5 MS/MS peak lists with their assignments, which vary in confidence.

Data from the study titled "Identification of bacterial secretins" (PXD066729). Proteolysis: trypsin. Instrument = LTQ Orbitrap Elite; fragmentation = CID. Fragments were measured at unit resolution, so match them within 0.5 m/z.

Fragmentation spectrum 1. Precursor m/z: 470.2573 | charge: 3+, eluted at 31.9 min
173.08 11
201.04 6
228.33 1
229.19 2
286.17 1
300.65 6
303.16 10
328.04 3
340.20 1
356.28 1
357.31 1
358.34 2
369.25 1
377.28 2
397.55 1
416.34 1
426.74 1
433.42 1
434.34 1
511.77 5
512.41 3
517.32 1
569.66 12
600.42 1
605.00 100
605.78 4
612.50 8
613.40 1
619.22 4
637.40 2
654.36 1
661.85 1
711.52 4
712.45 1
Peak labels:
511.77,y9²⁺
569.66,y10²⁺
605.00,y11²⁺
201.04,b2
637.40,y5-NH3
173.08,a2
Sequence: SLADVAVVHLNDR (near certain, 99%)
PTMs: none
Chemical formula: C60H101N19O20
Backbone bonds with an ion: 3 of 12
Stretches of unproven order: S1-L2, V5-R13

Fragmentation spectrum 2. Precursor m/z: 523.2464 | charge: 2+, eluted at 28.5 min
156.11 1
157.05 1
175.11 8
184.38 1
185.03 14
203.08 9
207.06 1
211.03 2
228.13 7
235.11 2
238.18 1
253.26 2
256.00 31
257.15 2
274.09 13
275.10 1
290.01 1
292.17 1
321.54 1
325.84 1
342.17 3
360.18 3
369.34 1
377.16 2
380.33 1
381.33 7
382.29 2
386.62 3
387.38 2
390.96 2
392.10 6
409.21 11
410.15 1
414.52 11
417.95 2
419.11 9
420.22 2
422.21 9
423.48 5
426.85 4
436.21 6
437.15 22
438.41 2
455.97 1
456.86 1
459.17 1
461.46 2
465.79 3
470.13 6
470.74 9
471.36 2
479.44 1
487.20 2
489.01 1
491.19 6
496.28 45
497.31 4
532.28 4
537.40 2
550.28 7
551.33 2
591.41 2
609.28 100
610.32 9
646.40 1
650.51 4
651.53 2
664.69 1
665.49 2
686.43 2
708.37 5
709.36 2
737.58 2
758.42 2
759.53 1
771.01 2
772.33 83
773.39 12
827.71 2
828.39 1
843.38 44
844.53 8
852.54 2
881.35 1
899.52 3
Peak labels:
381.33,y3
496.28,y4
609.28,y5
772.33,y6
843.38,y7
422.21,y7²⁺
465.79,y8²⁺
203.08,b2
274.09,b3
437.15,b4
550.28,b5
185.03,b2-H2O
256.00,b3-H2O
419.11,b4-H2O
532.28,b5-H2O
175.11,a2
409.21,a4
382.29,y3 iso1
420.22,b4-H2O iso1
497.31,y4 iso1
551.33,b5 iso1
610.32,y5 iso1
773.39,y6 iso1
844.53,y7 iso1
Sequence: DSAYIDYAK (near certain, 99%)
PTMs: none
Chemical formula: C47H68N10O17
Backbone bonds with an ion: 6 of 8
Stretches of unproven order: Y7-K9

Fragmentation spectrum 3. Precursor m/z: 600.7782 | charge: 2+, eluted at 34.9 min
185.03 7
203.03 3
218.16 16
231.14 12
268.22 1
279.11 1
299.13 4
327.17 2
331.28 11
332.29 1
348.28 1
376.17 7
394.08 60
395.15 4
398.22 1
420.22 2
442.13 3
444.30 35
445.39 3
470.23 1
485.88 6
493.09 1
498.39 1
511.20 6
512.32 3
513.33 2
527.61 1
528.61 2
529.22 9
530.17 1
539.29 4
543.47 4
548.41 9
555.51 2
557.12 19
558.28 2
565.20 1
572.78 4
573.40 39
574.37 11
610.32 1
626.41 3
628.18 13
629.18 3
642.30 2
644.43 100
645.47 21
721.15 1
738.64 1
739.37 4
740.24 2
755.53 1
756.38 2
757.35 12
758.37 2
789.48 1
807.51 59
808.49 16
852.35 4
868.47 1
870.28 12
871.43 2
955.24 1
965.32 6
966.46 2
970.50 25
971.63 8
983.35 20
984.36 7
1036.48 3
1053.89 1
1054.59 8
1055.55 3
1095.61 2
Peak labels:
218.16,y2
331.28,y3
444.30,y4
573.40,y5
644.43,y6
807.51,y7
970.50,y8
485.88,y8²⁺
543.47,y9²⁺
231.14,b2
394.08,b3
557.12,b4
628.18,b5
757.35,b6
870.28,b7
983.35,b8
1054.59,b9
626.41,y6-H2O
376.17,b3-H2O
539.29,b4-H2O
739.37,b6-H2O
852.35,b7-H2O
965.32,b8-H2O
1036.48,b9-H2O
203.03,a2
529.22,a4
395.15,b3 iso1
445.39,y4 iso1
558.28,b4 iso1
574.37,y5 iso1
629.18,b5 iso1
645.47,y6 iso1
758.37,b6 iso1
808.49,y7 iso1
871.43,b7 iso1
966.46,b8-H2O iso1
971.63,y8 iso1
984.36,b8 iso1
1055.55,b9 iso1
Sequence: DDM(diox)YAELLAK (very likely, 90%)
PTMs: dioxidation on M3
Chemical formula: C51H81N11O20S
Backbone bonds with an ion: 9 of 9
Stretches of unproven order: none

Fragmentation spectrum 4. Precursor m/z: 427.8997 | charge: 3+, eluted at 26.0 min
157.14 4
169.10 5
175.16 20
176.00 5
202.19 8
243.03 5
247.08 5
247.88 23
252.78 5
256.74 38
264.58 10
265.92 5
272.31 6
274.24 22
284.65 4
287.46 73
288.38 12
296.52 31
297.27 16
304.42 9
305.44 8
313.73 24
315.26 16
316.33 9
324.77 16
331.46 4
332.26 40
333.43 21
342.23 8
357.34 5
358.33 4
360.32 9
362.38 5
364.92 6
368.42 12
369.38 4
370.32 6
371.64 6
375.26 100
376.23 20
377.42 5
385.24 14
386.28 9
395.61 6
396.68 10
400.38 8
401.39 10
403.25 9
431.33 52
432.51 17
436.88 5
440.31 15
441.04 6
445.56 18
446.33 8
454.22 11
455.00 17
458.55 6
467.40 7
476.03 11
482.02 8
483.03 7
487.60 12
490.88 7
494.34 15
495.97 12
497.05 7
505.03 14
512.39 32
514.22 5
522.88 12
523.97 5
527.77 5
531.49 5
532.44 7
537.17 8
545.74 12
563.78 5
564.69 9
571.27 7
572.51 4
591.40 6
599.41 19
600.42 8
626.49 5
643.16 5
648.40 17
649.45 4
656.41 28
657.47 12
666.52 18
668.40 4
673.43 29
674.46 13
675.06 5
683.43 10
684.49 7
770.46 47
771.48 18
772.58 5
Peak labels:
175.16,y1
274.24,y2
375.26,y3
512.39,y4
256.74,y4²⁺
626.49,y5
313.73,y5²⁺
683.43,y6
342.23,y6²⁺
476.03,y9²⁺
332.26,b2
431.33,b3
599.41,b5
656.41,b6
770.46,b7
454.22,b8²⁺
505.03,b9²⁺
157.14,y1-H2O
494.34,y4-H2O
495.97,b9-H2O²⁺
376.23,y3 iso1
432.51,b3 iso1
600.42,b5 iso1
657.47,b6 iso1
771.48,b7 iso1
Sequence: (fo)-FRVPAGNHTVR (likely, 65%)

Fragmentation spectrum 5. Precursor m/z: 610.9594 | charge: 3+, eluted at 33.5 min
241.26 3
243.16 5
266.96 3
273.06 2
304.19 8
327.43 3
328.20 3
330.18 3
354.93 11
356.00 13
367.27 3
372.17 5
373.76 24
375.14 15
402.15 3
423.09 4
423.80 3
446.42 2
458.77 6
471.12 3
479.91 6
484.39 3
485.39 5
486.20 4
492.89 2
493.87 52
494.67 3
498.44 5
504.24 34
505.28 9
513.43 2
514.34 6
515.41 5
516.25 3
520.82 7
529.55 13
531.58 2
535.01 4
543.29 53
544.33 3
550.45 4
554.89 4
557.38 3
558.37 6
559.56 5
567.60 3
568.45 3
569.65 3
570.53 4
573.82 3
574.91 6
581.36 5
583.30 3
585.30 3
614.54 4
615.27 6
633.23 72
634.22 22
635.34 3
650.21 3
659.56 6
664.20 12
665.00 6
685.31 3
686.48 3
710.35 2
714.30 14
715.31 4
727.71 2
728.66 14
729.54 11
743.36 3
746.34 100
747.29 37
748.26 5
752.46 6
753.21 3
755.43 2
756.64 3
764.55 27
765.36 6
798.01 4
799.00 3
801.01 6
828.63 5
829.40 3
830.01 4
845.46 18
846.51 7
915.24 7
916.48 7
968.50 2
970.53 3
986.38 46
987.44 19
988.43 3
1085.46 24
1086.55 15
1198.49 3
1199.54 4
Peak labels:
304.19,y2
375.14,y3
504.24,y4
633.23,y5
746.34,y6
373.76,y6²⁺
845.46,y7
328.20,b4
585.30,b6
714.30,b7
986.38,b10
493.87,b10²⁺
1085.46,b11
543.29,b11²⁺
1198.49,b12
664.20,b13²⁺
728.66,b14²⁺
764.55,b15²⁺
505.28,y4 iso1
634.22,y5 iso1
715.31,b7 iso1
747.29,y6 iso1
846.51,y7 iso1
987.44,b10 iso1
1086.55,b11 iso1
Sequence: AAGQWAESNAVLEEAER (near certain, 99%)
PTMs: none
Chemical formula: C77H119N23O29
Backbone bonds with an ion: 9 of 16
Stretches of unproven order: A1-Q4, W5-A6, S8-A10, E16-R17